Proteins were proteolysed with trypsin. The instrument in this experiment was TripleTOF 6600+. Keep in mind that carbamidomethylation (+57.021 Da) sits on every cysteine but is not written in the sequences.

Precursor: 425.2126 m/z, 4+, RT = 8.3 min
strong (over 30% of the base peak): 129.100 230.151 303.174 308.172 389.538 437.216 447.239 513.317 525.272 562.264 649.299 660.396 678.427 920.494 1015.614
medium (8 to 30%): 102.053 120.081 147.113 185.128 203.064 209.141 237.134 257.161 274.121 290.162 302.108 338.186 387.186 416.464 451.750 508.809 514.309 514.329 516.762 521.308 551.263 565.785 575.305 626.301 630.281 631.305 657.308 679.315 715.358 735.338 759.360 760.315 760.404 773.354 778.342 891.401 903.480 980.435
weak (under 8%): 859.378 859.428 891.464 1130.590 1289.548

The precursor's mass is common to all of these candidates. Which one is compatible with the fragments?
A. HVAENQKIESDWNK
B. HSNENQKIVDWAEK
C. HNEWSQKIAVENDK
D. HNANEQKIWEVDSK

The answer is A, HVAENQKIESDWNK. Matched b and y ions by option: 14 for A, 1 for B, 1 for C and 1 for D.

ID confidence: confident, 99%
Explained peaks: y3 (447.24), y5 (649.30), y4 (562.26), b3 (308.17), b9^2 (525.27), b8 (920.49), b4 (437.22), b2 (237.13), y6-H2O (760.32), y6 (778.34), y1 (147.11), b8-H2O^2 (451.75), b11^2 (626.30), y10^2 (631.31), b6 (679.32), a2 (209.14), b9-NH3^2 (516.76), int(QK) (257.16), b3-H2O (290.16), b5 (551.26), y9-NH3^2 (565.79), b8-NH3 (903.48)